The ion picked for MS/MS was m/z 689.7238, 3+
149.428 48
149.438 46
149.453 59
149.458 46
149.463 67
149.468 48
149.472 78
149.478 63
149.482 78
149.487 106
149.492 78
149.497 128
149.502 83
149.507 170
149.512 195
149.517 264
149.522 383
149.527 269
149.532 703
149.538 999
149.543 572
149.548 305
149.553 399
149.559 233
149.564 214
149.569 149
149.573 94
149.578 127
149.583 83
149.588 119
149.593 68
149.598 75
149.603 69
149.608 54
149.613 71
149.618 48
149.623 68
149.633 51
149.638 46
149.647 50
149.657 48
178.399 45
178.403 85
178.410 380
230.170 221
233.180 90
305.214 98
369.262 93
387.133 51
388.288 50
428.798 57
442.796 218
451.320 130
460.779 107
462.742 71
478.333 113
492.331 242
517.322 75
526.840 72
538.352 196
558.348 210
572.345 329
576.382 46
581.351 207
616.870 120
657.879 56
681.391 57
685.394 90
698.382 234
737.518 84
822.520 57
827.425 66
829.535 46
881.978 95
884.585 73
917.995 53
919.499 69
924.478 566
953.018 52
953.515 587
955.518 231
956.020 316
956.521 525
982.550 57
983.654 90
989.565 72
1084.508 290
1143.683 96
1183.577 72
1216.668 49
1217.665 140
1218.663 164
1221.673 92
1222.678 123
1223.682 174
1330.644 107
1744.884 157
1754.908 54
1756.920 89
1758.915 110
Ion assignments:
| m/z | ion |
|---|---|
| 451.320 | y1 +K[TMTpro] |
| 538.352 | y2 +S |
| 698.382 | y3 +C[Carbamidomethyl] |
| 827.425 | y4 +E |
| 924.478 | y5 +P |
| 462.742 | y5^2 |
| 1084.508 | y6 +C[Carbamidomethyl] |
| 1183.577 | y7 +V |
| 1330.644 | y8 +F |
| 737.518 | b1 +[TMTpro]-K[TMTpro] |
| 369.262 | b1^2 |
| 884.585 | b2 +F |
| 442.796 | b2^2 |
| 983.654 | b3 +V |
| 492.331 | b3^2 |
| 1143.683 | b4 +C[Carbamidomethyl] |
| 572.345 | b4^2 |
| 685.394 | b6^2 +PE |
| 305.214 | tag ion |
Proposed peptide: [TMTpro]-K[TMTpro]FVC[Carbamidomethyl]PEC[Carbamidomethyl]SK[TMTpro]
ID confidence: near certain, 99%
Other candidates: none close
Modifications: a TMTpro tag on the N-terminus, a TMTpro tag on K1, carbamidomethylation on C4, carbamidomethylation on C7 and a TMTpro tag on K9
Molecular formula: C73[13C]21H154N16[15N]6O24S2
Mass error: +1.0 ppm
Share of listed intensity explained: 20%
Backbone bonds with an ion: 8 of 8
Source protein: Transcription factor Sp3 (SP3, Q02447)
Organism: Homo sapiens
Precursor neutral mass: 2066.150 Da
Order not shown by the fragments: none

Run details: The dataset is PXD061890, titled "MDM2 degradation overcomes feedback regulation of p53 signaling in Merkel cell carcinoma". Sample origin: Homo sapiens. The proteins had been digested by trypsin. The instrument was Orbitrap Fusion Lumos, and the fragmentation method was HCD.